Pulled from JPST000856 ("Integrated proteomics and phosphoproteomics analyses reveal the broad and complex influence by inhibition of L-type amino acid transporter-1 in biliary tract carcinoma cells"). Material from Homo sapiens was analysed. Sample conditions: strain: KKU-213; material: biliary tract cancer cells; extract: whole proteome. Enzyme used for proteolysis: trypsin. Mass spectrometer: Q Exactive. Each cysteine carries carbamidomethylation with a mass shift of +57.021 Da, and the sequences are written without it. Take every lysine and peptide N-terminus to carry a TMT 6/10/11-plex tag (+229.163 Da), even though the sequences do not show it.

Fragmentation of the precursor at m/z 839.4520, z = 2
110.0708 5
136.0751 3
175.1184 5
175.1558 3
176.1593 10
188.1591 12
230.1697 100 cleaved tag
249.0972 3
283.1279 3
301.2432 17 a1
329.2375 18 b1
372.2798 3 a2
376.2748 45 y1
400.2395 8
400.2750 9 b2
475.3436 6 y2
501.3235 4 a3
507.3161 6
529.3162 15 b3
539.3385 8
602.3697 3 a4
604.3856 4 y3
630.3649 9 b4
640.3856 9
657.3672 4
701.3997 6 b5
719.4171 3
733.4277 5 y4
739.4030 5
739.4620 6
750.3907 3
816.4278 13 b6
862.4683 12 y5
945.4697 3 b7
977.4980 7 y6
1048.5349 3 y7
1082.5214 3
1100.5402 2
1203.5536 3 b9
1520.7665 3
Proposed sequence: VAETAN[Deamidated]EEEVK - very high, 99%
PTMs: deamidation on N6; Theoretical neutral mass: 1676.8874 Da; Error: +1.2 ppm; Share of listed intensity explained: 73%; Bond coverage: 10 of 10; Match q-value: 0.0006; Protein match: ATP-binding cassette sub-family E member 1 (ABCE1, P61221); Precursor neutral mass: 1676.889 Da; Order not shown by the fragments: none